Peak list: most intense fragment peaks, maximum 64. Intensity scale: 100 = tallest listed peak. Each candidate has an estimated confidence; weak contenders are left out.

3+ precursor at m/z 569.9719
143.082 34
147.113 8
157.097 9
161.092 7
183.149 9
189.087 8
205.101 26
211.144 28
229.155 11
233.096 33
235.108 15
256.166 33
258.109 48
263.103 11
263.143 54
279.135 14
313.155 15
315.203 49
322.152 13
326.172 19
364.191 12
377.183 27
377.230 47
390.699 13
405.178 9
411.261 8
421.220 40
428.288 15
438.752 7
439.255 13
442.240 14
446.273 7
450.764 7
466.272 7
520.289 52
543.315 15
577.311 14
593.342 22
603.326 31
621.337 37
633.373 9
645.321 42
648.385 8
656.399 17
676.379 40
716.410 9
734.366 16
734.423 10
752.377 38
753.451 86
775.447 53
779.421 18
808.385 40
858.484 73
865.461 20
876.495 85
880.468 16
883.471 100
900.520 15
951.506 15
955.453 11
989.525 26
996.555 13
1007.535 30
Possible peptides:
1) TSDKNVYFPLDIPAK: firm
PTMs: none
Monoisotopic mass: 1706.8879 Da
Precursor mass error: +3.5 ppm
Intensity explained: 27%
Observed mass: 1706.894 Da
Residues whose order the peaks leave open: T1-S2, D3-V6, P13-A14
Peak assignments:
147.113	y1
315.203	y3
428.288	y4
543.315	y5
656.399	y6
753.451	y7
377.230	y7²⁺
900.520	y8
450.764	y8²⁺
189.087	b2
645.321	b6
808.385	b7
955.453	b8
411.261	y4-NH3
161.092	a2
326.172	int(PLD)
377.183	int(NVY)
439.255	int(PLDI)
Likely co-fragmented peptide: TSATWFALSR, charge 2, m/z 570.30; its peaks: y4 446.273, y5 593.342, y6 779.421, y7 880.468, y8 951.506

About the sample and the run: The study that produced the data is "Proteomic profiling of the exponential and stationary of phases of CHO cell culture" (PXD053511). The analysed material came from Cricetulus griseus. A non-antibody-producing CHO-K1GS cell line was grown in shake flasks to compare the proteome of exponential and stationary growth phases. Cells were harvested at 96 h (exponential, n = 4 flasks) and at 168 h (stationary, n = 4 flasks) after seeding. Sample details: strain: CHO-K1GS (non-antibody producing); material: cell pellet; medium: CD FortiCHO with 4 mM L-glutamine; treatment: cycloheximide before harvest; dose: 100 µg/ml for 5 min; time: 96 h (exponential phase). Enzyme: trypsin. MS2 spectra: HCD, acquired on Orbitrap Eclipse.